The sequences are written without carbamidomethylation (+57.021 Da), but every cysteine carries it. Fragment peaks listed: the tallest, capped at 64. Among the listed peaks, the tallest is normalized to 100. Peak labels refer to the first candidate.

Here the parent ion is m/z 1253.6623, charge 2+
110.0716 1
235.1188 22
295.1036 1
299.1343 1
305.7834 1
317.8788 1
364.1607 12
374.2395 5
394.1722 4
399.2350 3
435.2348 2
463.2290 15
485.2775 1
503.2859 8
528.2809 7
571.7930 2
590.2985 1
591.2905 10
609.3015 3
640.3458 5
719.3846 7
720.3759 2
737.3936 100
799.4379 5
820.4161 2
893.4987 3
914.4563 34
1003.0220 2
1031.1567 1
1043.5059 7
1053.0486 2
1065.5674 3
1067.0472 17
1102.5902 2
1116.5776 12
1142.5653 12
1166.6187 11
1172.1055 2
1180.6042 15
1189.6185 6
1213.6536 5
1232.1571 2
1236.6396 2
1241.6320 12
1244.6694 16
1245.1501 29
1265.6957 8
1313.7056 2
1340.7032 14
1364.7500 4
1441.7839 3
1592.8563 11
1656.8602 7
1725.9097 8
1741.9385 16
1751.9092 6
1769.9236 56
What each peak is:
374.2395  y3
503.2859  y4
640.3458  y5
737.3936  y6
1065.5674  y9
1166.6187  y10
1265.6957  y11
1364.7500  y12
1592.8563  y14
399.2350  b3
528.2809  b4
799.4379  b7
914.4563  b8
1043.5059  b9
1142.5653  b10
1241.6320  b11
1340.7032  b12
1656.8602  b15
1769.9236  b16
1067.0472  b19(2+)
1116.5776  b20(2+)
1180.6042  b21(2+)
485.2775  y4-H2O
719.3846  y6-H2O
720.3759  y6-NH3
820.4161  b15-NH3(2+)
1751.9092  b16-H2O
1172.1055  b21-NH3(2+)
1741.9385  a16
1244.6694  precursor-H2O(2+)
1245.1501  precursor-NH3(2+)
235.1188  internal PH
364.1607  internal PHE
463.2290  internal PHEV
591.2905  internal PHEVQ
110.0716  imm(H)
Peptide call: RIEESAIDEVVVTNTIPHEVQK
Confidence: firm
Other candidates: none in contention
Mods: none; Formula: C108H180N30O38; Precursor error: +1.0 ppm; Share of listed intensity explained: 90%; Cleavages seen: 16 of 21; Source protein: Phosphoribosyl pyrophosphate synthase-associated protein 2 (PRPSAP2, O60256); Organism: Homo sapiens; Precursor neutral mass: 2505.310 Da; Order not fixed by the main ion series: R1-E3, S5-I7, N14-T15

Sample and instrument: The sample under study is from Homo sapiens. enzyme=trypsin. The technique used to fragment the peptides was HCD.